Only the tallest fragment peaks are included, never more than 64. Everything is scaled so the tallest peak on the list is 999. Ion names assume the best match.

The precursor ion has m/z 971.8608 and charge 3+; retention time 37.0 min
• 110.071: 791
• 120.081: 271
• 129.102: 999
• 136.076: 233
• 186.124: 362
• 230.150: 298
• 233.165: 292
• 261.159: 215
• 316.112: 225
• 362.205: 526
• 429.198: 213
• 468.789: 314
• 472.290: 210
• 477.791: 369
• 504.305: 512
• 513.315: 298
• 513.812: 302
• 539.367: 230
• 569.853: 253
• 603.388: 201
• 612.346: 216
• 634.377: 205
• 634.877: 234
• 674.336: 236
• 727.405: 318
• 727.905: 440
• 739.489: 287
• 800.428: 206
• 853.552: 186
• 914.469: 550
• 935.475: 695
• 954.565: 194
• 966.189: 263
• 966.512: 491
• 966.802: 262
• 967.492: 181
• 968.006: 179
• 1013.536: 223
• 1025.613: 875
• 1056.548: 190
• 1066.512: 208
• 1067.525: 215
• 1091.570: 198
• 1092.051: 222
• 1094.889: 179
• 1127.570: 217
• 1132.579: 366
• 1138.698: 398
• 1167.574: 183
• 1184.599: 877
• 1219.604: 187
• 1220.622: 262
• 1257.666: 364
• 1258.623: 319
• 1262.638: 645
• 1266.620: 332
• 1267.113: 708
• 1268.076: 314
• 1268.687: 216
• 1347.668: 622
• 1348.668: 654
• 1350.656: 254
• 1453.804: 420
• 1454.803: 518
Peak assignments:
362.205	y4
612.346	y6
800.428	y8
914.469	y9
1013.536	y10
1127.570	y11
1184.599	y12
1347.668	y13
674.336	y13^2+
539.367	b5
739.489	b7
954.565	b9
477.791	b9^2+
1025.613	b10
513.315	b10^2+
1138.698	b11
569.853	b11^2+
634.377	b12^2+
1453.804	b14
727.405	b14^2+
129.102	y1-H2O
230.150	y2-H2O
1167.574	y12-NH3
468.789	b9-H2O^2+
504.305	b10-H2O^2+
966.189	p-NH3^3+
316.112	internal-EAD
429.198	internal-IEAD
110.071	Imm-H
136.076	Imm-Y
634.877	b12^2+ iso1
727.905	b14^2+ iso1
1348.668	y13 iso1
1454.803	b14 iso1
Putative peptide: RLGVISINTAIEADIYGNVNSTHIGGTK
Reliability: 0.45
Not ruled out: RLGVISINTAIEADLYGNVNSTHIGGTK - 0.45
The sequence fits with Ile and with Leu.
Observed mass: 2912.561 Da
Likely interfering peptide: LFTKLVEGITLHPIYNKWDEHSPVMPAGQFPYR/4 at m/z 971.76, with b2 261.159, b5 603.388, y8 935.475, y9 1066.512, y11 1262.638

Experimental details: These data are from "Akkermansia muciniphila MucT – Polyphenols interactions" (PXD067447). Organism of origin: Akkermansia muciniphila ATCC BAA-835. Recorded for this sample: strain: MucT (ATCC BAA-835); material: cells; medium: basal medium; treatment: vehicle control; time: 21 h. Proteins were digested with trypsin. Which instrument and fragmentation? Orbitrap Exploris 480 and HCD.